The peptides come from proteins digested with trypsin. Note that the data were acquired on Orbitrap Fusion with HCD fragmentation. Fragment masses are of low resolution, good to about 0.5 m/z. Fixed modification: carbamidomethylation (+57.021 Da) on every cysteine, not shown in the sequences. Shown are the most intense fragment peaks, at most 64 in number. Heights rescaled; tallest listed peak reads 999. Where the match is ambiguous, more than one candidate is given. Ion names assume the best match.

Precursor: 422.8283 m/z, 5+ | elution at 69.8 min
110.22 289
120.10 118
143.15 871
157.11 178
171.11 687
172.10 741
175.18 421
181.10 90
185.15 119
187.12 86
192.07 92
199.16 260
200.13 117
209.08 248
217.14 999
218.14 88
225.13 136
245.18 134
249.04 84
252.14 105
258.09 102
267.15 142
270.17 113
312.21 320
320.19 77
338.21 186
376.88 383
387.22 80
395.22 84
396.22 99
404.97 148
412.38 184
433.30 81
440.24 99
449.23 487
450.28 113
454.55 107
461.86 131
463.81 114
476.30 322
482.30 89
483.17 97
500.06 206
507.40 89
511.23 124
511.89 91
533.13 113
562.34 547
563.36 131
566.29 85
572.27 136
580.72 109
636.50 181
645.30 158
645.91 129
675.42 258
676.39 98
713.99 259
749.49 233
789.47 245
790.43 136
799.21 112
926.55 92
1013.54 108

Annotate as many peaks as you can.
immonium H (110.22); immonium F (120.10); y1 (175.18); a2 (217.14); y3²⁺ (225.13); b2 (245.18); y2 (312.21); y5²⁺ (338.21); a4 (387.22); y6²⁺ (395.22); y3 (449.23); y3 iso1 (450.28); y7²⁺ (463.81); y8²⁺ (507.40); y4 (562.34); y4 iso1 (563.36); y14³⁺ (566.29); y10²⁺ (645.30); y5 (675.42); y5 iso1 (676.39); y11²⁺ (713.99); y12²⁺ (749.49); y6 (789.47); y6 iso1 (790.43); y13²⁺ (799.21); y7 (926.55); y8 (1013.54)

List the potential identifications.
MIAVVVAHEFSHNILHHR (prob. 99%)

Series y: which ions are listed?
y1, y2, y3, y4, y5, y6, y7, y8, y10, y11, y12, y13 and y14.

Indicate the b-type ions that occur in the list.
b2.